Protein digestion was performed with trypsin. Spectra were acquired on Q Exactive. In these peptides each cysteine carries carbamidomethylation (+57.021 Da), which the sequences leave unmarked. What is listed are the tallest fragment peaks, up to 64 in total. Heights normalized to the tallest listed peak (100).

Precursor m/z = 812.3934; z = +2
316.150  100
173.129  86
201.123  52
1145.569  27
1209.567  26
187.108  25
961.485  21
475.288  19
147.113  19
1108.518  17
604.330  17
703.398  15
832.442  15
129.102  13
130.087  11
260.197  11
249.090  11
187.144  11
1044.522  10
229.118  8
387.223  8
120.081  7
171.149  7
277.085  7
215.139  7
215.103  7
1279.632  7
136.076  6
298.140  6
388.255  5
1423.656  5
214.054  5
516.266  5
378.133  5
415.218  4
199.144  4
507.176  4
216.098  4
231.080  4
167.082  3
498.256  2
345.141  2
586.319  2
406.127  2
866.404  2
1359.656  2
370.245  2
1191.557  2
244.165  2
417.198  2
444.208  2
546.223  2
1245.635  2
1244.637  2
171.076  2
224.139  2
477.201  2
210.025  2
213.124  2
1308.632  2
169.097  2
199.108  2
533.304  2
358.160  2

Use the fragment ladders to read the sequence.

The uncharged mass of the precursor at m/z 812.3934 (2+) is 1622.772 Da.

From a start of water plus a proton (19.018), the y ions read from the C-terminal end:
y1 147.113: +128.095 = K
y2 260.197: +113.084 = L/I
y3 388.255: +128.058 = Q
y4 475.288: +87.033 = S
y5 604.330: +129.042 = E
y6 703.398: +99.068 = V
y7 832.442: +129.044 = E
y8 961.485: +129.043 = E
y9 1108.518: +147.033 = M(+15.99)
y10 1209.567: +101.049 = T
y11 1308.632: +99.065 = V
y12 1423.656: +115.024 = D
Mass difference, last y ion to MH+: 200.12 = a gap that could be L/I + S, or T + V

Take a proton (1.007) as the start and read the b series from the N-terminus:
b2 201.123: +200.116 = a gap that could be L/I + S, or T + V
b3 316.150: +115.027 = D
b4 415.218: +99.068 = V
b5 516.266: +101.048 = T

These singly charged ions give only part of the sequence: {200.116}DVTM[Oxidation]EEVESQLK. L = Leu or Ile.

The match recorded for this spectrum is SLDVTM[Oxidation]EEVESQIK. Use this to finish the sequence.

200.116: SL, 200.116 by calculation
Peptide mass: 1622.771 Da (calculated).

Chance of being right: 99%
Ions assigned: y(1)-H2O = 129.102 | y(1)-NH3 = 130.087 | y(1) = 147.113 | a(2) = 173.129 | internal DV-CO = 187.108 | b(2) = 201.123 | internal DV = 215.103 | internal SQ = 216.098 | internal LD = 229.118 | internal TM[Oxidation]-H2O = 231.080 | internal TM[Oxidation] = 249.090 | y(2) = 260.197 | internal M[Oxidation]E = 277.085 | b(3)-H2O = 298.140 | b(3) = 316.150 | internal ESQ = 345.141 | internal EEV = 358.160 | y(3)-H2O = 370.245 | internal TM[Oxidation]E = 378.133 | a(4) = 387.223 | y(3) = 388.255 | internal M[Oxidation]EE = 406.127 | b(4) = 415.218 | internal VESQ = 444.208 | y(4) = 475.288 | internal VTM[Oxidation]E = 477.201 | b(5)-H2O = 498.256 | internal TM[Oxidation]EE = 507.176 | b(5) = 516.266 | y(5)-H2O = 586.319 | y(5) = 604.330 | y(6) = 703.398 | y(7) = 832.442 | y(8) = 961.485 | y(9)-CH4SO = 1044.522 | y(9) = 1108.518 | y(10)-CH4SO = 1145.569 | y(10)-H2O = 1191.557 | y(10) = 1209.567 | y(11)-CH4SO = 1244.637 | y(11)-CH4SO isotope = 1245.635 | y(11) = 1308.632 | y(12)-CH4SO = 1359.656 | y(12) = 1423.656